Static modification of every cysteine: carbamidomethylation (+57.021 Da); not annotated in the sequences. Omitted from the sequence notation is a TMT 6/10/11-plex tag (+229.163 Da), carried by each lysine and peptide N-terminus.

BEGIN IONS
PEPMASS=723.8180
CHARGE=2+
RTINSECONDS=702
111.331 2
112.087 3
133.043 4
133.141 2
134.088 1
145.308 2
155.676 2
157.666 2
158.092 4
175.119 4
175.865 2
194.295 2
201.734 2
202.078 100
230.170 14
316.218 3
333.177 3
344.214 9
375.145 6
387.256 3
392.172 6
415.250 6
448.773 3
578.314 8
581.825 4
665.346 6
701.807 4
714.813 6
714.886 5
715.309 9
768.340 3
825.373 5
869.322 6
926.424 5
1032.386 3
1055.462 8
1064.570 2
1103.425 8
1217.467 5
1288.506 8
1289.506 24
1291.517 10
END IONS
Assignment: NAYSCTECGR - 99%
Mods: only the fixed ones; Formula: C54[13C]4H92N17[15N]O21S2; Theoretical neutral mass: 1445.6230 Da; Error: -1.1 ppm; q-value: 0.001; Neutral mass: 1445.621 Da; Peptide ends: one end was not made by the enzyme; Order not fixed by the main ion series: C8-G9
Interpreted peaks: 112.09: imm R-NH3; 133.04: imm C(cam); 158.09: y1-NH3; 175.12: y1; 230.17: cleaved tag; 316.22: a1; 344.21: b1; 375.15: y3-NH3; 387.26: a2; 392.17: y3; 415.25: b2; 578.31: b3; 665.35: b4; 714.81: prec-H2O++; 715.31: prec-NH3++; 825.37: b5; 869.32: y7; 926.42: b6; 1032.39: y8; 1055.46: b7; 1103.43: y9

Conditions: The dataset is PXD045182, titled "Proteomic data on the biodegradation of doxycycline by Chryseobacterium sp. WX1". Biological source: Chryseobacterium sp. P567. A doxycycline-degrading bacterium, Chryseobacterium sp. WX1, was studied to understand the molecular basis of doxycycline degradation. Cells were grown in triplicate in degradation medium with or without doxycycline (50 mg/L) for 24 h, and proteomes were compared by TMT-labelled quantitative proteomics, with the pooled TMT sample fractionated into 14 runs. The protease used was trypsin. Instrument: Orbitrap Exploris 480, HCD.